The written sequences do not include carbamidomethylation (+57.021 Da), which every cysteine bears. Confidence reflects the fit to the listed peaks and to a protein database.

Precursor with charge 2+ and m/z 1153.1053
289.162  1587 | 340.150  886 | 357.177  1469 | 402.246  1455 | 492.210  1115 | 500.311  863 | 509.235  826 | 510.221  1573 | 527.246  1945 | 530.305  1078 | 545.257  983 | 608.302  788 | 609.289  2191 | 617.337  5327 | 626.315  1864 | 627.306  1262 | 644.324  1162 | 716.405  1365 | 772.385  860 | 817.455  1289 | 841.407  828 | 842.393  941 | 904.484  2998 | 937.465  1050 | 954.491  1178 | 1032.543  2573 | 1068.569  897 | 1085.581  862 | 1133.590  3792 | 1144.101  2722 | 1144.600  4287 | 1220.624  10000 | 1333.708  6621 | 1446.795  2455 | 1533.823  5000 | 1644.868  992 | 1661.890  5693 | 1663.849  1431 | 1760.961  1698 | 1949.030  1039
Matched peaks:
289.162	y2 +NR
402.246	y3 +L
530.305	y4 +Q
617.337	y5 +S
716.405	y6 +V
817.455	y7 +T
904.484	y8 +S
1032.543	y9 +Q
1133.590	y10 +T
1220.624	y11 +S
1333.708	y12 +L
1446.795	y13 +L
1533.823	y14 +S
1661.890	y15 +Q
1760.961	y16 +V
1949.030	y18 +ST
357.177	b3 +QVE
545.257	b5 +ST
644.324	b6 +V
772.385	b7 +Q
1085.581	b10 +SLL
1644.868	y15-NH3
340.150	b3-NH3
527.246	b5-H2O
626.315	b6-H2O
841.407	b8-H2O
842.393	b8-NH3
954.491	b9-H2O
1144.101	prec-H2O^2+
1144.600	prec-NH3^2+
Best hit: QVESTVQSLLSTQSTVSQLNR
Probability: 99%
Modifications: none | Elemental formula: C95H165N29O37 | Share of listed intensity explained: 86% | Backbone bonds with an ion: 16 of 20 | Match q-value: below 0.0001 | From protein: Patatin-like phospholipase family protein (MXAN_4295, Q1D4F3) | Protein's organism: Myxococcus xanthus | Neutral mass: 2304.196 Da | Residues the ladder does not order: Q1-E3, S4-T5, N20-R21

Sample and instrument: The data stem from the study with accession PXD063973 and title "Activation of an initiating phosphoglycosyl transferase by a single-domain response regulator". Sample species: Myxococcus xanthus DK 1622. Experimental condition: strain: DK1622 background; material: cells. The peptides come from proteins digested with trypsin. Precursors were fragmented using HCD; instrument: Orbitrap Exploris 480.